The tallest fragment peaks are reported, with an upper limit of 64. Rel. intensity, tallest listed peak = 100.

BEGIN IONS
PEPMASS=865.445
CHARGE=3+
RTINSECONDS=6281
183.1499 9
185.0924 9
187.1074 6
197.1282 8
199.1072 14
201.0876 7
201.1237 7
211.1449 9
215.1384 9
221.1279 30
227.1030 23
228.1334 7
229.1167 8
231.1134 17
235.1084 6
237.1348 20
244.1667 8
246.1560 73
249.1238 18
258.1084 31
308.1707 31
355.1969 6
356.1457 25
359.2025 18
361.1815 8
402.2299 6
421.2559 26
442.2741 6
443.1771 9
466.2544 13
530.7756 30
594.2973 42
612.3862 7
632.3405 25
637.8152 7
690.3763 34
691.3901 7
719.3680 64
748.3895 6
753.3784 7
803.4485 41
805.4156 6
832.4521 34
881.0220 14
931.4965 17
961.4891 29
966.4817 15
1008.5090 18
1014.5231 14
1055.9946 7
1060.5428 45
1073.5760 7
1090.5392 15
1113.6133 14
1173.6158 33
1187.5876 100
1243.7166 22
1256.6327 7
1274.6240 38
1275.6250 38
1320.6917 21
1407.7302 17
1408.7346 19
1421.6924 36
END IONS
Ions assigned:
  183.1499 int. LP-CO
  185.0924 int. SP
  199.1072 int. PE-CO
  201.1237 int. IS
  211.1449 int. LP
  227.1030 int. PE
  229.1167 int. ID
  235.1084 int. FS
  237.1348 b2
  246.1560 y2
  258.1084 int. QE
  308.1707 b3
  356.1457 int. PEE
  361.1815 y3
  402.2299 b8²⁺
  421.2559 b4
  443.1771 int. SPEE
  466.2544 b9²⁺
  530.7756 b10²⁺
  594.2973 y11²⁺
  632.3405 y6
  637.8152 y12²⁺
  719.3680 y7
  803.4485 b8
  832.4521 y8
  931.4965 b9
  961.4891 y9
  1060.5428 b10
  1090.5392 y10
  1173.6158 b11
  1187.5876 y11
  1274.6240 y12
  1275.6250 y12 iso1
  1320.6917 b12
  1407.7302 b13
  1408.7346 b13 iso1
  1421.6924 y13
ID: VHALPDGLQELFSPEEISSAIDAR (0.99)
Formula: C114H180N30O39 | Share of listed intensity explained: 75% | Species: Myxococcus xanthus | Precursor neutral mass: 2593.313 Da | Stretches of unproven order: V1-H2, P5-L8, S19-I21, A23-R24

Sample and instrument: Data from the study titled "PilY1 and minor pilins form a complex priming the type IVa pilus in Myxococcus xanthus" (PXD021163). The specimen is from Myxococcus xanthus DK 1622. Cleavage enzyme: trypsin. Mass spectrometer: Q Exactive.